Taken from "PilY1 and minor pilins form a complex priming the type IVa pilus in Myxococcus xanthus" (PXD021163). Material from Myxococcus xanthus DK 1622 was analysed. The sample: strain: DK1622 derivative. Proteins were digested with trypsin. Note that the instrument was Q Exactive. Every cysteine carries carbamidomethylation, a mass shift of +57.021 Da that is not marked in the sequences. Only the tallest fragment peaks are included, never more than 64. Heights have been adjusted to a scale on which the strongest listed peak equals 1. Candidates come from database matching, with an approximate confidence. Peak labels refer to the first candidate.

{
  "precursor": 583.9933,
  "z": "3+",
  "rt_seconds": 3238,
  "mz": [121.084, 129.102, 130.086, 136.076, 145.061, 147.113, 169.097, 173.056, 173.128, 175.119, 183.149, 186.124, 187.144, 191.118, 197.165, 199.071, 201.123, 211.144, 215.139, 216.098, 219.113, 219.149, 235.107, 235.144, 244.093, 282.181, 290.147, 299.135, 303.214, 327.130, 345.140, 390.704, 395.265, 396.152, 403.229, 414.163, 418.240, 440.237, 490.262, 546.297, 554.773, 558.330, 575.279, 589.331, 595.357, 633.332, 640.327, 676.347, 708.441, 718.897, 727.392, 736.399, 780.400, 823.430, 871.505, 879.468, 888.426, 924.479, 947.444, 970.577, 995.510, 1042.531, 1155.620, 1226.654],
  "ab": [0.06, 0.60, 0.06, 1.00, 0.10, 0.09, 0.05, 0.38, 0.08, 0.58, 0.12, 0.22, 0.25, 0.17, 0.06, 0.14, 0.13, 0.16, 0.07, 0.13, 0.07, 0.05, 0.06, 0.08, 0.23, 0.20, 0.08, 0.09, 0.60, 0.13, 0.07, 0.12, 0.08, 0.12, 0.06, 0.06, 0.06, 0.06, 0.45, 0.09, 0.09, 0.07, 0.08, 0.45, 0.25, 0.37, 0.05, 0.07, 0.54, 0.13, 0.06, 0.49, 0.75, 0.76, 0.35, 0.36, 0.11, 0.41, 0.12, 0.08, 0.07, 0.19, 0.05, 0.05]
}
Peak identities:
m/z 175.119: y1 +R
m/z 303.214: y2 +K
m/z 418.240: y3 +D
m/z 546.297: y4 +Q
m/z 633.332: y5 +S
m/z 780.400: y6 +F
m/z 390.704: y6²⁺
m/z 879.468: y7 +V
m/z 440.237: y7²⁺
m/z 1042.531: y8 +Y
m/z 1155.620: y9 +L
m/z 1226.654: y10 +A
m/z 718.897: y12²⁺ +PL
m/z 595.357: b7
m/z 708.441: b8 +L
m/z 871.505: b9 +Y
m/z 970.577: b10 +V
m/z 183.149: internal PL-CO
m/z 186.124: internal GK
m/z 211.144: internal PL
m/z 216.098: internal SQ
m/z 235.107: internal FS
m/z 244.093: internal QD
m/z 282.181: internal PLA
m/z 395.265: internal PLAL
m/z 558.330: internal PLALY
m/z 136.076: immonium Y
Match: AGGKPLALYVFSQDKR - 99%
Molecular formula: C80H128N22O22
Share of listed intensity explained: 52%
Backbone bonds with an ion: 11 of 15
Source protein: Aldehyde dehydrogenase (MXAN_0626, Q1DEM9)
Taxon: Myxococcus xanthus